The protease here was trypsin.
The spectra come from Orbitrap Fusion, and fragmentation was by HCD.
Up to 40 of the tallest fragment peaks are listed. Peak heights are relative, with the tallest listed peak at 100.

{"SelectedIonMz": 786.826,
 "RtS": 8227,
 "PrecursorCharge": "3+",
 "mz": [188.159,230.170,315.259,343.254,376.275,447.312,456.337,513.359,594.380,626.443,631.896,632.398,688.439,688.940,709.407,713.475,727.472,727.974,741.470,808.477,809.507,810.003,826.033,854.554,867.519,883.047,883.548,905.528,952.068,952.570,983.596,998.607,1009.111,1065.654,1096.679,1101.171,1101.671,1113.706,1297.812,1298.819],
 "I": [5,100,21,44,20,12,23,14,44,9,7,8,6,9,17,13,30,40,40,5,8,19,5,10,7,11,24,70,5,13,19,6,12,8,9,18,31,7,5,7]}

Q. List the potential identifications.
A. [+229.1629]-LIGLDLELK[+229.1629]PVDFAK[+229.1629]
Conf.: 99%

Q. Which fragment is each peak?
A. {"376.275": "y1", "447.312": "y2", "594.380": "y3", "709.407": "y4", "808.477": "y5", "905.528": "y6", "631.896": "y7²⁺", "688.439": "y8²⁺", "809.507": "y10²⁺", "952.068": "y13²⁺", "343.254": "b1", "456.337": "b2", "513.359": "b3", "626.443": "b4", "741.470": "b5", "854.554": "b6", "983.596": "b7", "1096.679": "b8", "727.472": "b9²⁺", "883.047": "b12²⁺", "315.259": "a1", "713.475": "a5", "230.170": "intact tag", "632.398": "y7²⁺+i", "688.940": "y8²⁺+i", "727.974": "b9²⁺+i"}

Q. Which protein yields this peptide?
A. Glutathione S transferase E13, isoform A (GstE13, Q7JVI6), residues 24 to 38.

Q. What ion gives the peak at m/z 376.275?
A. m/z 376.275 represents y1, namely the last residue (K), charge 1+.

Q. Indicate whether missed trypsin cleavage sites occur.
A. No missed cleavages.

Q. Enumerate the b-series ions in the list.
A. b1, b2, b3, b4, b5, b6, b7, b8, b9 and b12.